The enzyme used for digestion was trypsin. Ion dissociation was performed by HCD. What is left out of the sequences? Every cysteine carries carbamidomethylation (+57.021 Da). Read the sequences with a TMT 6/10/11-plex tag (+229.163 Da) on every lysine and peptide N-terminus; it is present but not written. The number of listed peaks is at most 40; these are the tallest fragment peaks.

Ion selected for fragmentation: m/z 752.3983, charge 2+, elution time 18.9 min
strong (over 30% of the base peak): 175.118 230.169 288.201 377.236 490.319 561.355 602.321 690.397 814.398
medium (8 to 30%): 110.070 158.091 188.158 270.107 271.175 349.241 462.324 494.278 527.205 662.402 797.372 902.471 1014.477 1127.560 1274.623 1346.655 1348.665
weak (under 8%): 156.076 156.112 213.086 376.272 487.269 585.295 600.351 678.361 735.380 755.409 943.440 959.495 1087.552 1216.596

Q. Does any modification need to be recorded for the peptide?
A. No, none to report.

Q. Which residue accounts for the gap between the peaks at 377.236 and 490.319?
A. The gap equals 113.083 and corresponds to leucine or isoleucine (L/I), which has a residue mass of 113.084.

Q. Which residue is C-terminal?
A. Arginine, symbol R.

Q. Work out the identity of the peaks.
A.
mz,ion
158.091,y1-NH3+
175.118,y1+
213.086,int PD
230.169,intact tag
270.107,int PDG
271.175,y2-NH3+
288.201,y2+
349.241,a1+
377.236,b1+
462.324,a2+
490.319,b2+
527.205,int PDGAGE
561.355,b3+
585.295,y6-NH3+
602.321,y6+
662.402,a4+
690.397,b4+
797.372,y8-NH3+
814.398,y8+
902.471,b6+
943.440,y9+
959.495,b7+
1014.477,y10+
1087.552,b9+
1127.560,y11+
1216.596,b10+

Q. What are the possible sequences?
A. FLAEPDGAGELR, probability 99%

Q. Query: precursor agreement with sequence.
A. We calculate m/z 752.4039, so the error is -7.4 ppm.

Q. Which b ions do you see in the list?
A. b1, b2, b3, b4, b6, b7, b9 and b10.

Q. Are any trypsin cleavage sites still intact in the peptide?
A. No, none.